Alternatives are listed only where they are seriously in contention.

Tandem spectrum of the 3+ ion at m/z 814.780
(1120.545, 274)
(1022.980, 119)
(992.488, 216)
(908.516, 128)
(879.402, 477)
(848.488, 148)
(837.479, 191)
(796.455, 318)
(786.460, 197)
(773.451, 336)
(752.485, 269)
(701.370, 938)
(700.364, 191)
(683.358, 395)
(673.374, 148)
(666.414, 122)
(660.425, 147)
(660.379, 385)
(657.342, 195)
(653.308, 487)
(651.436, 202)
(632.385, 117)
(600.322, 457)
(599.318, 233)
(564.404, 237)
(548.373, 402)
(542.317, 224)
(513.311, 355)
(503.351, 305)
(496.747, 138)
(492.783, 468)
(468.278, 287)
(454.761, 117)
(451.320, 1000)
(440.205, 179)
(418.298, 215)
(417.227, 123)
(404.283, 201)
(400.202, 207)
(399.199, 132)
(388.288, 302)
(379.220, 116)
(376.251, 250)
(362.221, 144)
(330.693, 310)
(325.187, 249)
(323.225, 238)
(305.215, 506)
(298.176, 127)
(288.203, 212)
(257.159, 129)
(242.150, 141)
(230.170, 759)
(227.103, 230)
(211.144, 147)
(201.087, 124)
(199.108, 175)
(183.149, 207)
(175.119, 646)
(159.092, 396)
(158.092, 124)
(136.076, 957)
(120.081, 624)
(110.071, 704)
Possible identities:
1) [+304.2071]-MGC[+57.0215]PELQIGEASITSLK[+304.2071], near certain, 99%
Modified residues: a TMTpro tag on the N-terminus, carbamidomethylation on C3 and a TMTpro tag on K17
Calculated monoisotopic mass: 2441.3155 Da
Matched intensity: 19%
Cleavages seen: 8 of 16
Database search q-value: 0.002
From protein: Transmembrane protein 209 (TMEM209, Q96SK2)
Location: 365-381
Organism: Homo sapiens
Observed mass: 2441.318 Da
Order not shown by the fragments: M1-C3, P4-E5, I8-I13
Assignments:
| m/z | ion |
|---|---|
| 305.215 | tag ion |
| 451.320 | y1 |
| 564.404 | y2 |
| 651.436 | y3 |
| 653.308 | b3 |
| 752.485 | y4 |
| 879.402 | b5 |
| 992.488 | b6 |
| 1120.545 | b7 |

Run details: Organism(s): Homo sapiens. Proteolytic enzyme: trypsin. Run on Orbitrap Exploris 480, fragmented with HCD.